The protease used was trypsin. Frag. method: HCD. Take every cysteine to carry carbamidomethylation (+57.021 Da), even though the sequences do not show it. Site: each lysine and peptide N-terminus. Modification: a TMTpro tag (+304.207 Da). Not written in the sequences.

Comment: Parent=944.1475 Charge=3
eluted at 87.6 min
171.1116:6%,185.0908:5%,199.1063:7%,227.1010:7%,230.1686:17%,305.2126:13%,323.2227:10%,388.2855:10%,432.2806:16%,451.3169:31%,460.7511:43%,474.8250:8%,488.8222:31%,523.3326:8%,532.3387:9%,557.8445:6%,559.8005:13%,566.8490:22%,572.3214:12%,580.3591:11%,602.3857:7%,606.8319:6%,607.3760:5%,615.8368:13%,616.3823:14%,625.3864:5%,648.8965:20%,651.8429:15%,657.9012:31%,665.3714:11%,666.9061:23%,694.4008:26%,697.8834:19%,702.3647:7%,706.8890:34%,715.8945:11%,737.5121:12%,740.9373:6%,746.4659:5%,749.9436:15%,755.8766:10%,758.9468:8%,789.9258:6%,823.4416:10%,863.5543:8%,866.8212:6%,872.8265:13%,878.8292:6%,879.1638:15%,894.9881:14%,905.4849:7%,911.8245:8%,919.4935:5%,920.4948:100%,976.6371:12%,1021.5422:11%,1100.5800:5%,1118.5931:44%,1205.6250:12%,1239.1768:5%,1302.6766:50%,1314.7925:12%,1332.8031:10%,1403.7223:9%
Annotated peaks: y1 = 451.3169, y2 = 580.3591, y3 = 694.4008, y4 = 823.4416, y5 = 920.4948, y5^2 = 460.7511, y6 = 1021.5422, y7 = 1118.5931, y7^2 = 559.8005, y8 = 1205.6250, y9 = 1302.6766, y9^2 = 651.8429, y10 = 1403.7223, y10^2 = 702.3647, b1 = 737.5121, y7-18 = 1100.5800, b3-98 = 863.5543, b3-98^2 = 432.2806, b4-98 = 976.6371, b4-98^2 = 488.8222, b5-98^2 = 572.3214, b6-98^2 = 615.8368, b7-98^2 = 665.3714, b8-98^2 = 715.8945, b8-18^2 = 755.8766, int. TP-28 = 171.1116, int. PS = 185.0908, int. TP = 199.1063, int. PE = 227.1010, cleaved tag = 305.2126
Sequence: KGS(ph)LS(ph)SVTPSPTPENEK
How sure: possible
Close rivals: KGS(ph)LSS(ph)VTPSPTPENEK - possible
Positional isomers that this scan does not fully resolve.
Measured neutral mass: 2829.421 Da